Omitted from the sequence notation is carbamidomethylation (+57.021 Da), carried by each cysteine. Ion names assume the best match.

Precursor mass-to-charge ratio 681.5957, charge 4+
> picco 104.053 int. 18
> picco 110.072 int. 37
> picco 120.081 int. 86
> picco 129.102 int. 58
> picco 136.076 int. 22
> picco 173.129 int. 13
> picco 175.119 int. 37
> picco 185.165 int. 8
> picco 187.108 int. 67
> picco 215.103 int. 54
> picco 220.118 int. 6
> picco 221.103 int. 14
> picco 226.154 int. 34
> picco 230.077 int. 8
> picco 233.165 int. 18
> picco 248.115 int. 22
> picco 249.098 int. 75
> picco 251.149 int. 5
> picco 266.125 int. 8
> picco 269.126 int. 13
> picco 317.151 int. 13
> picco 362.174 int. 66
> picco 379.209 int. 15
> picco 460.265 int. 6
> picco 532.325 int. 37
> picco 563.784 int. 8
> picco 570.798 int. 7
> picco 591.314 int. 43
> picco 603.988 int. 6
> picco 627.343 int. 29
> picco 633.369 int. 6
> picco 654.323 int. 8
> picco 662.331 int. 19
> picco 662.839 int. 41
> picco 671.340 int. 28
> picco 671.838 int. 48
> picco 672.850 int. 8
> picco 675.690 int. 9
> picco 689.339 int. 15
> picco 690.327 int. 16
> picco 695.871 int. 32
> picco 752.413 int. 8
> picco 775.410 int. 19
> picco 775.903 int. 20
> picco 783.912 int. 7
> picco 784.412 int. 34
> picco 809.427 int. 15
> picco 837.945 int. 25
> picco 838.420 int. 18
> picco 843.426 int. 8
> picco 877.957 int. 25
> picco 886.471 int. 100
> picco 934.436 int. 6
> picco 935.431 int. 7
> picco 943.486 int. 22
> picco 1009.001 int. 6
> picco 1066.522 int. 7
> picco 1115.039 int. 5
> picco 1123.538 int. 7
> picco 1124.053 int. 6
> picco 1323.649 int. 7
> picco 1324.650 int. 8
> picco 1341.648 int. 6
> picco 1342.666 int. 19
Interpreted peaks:
886.471,y15++
120.081,imm F
249.098,b2-NH3
591.314,y15+++
175.119,y1
110.072,imm H
695.871,y11++
627.343,y10++
877.957,y15-NH3++
837.945,y14++
248.115,b2-H2O
943.486,y16++
136.076,imm Y
104.053,imm M
690.327,b6-NH3
379.209,b3
689.339,b6-H2O
809.427,y13++
269.126,internal-NPG
230.077,internal-ND
752.413,y12++
266.125,b2
570.798,y9++
1066.522,y18++
1123.538,y19++
460.265,b4-H2O
251.149,internal-HI
1115.039,y19-NH3++
What it could be:
1. QHIVNDMNPGNLHLFINAYNSRR, probability 0.99
Molecular formula: C118H183N39O34S
Theoretical neutral mass: 2722.3510 Da
Precursor error: +1.0 ppm
Intensity explained: 49%
Bond coverage: 13 of 22
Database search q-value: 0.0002
Neutral mass: 2722.354 Da

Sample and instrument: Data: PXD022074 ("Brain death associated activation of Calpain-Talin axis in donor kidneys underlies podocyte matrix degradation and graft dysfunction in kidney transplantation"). The sample was obtained from Homo sapiens. Recorded for this sample: run type: fraction series; material: kidney cortex biopsy, pooled; fraction: gel slice 15. enzyme=trypsin. Spectrometer: Q Exactive HF.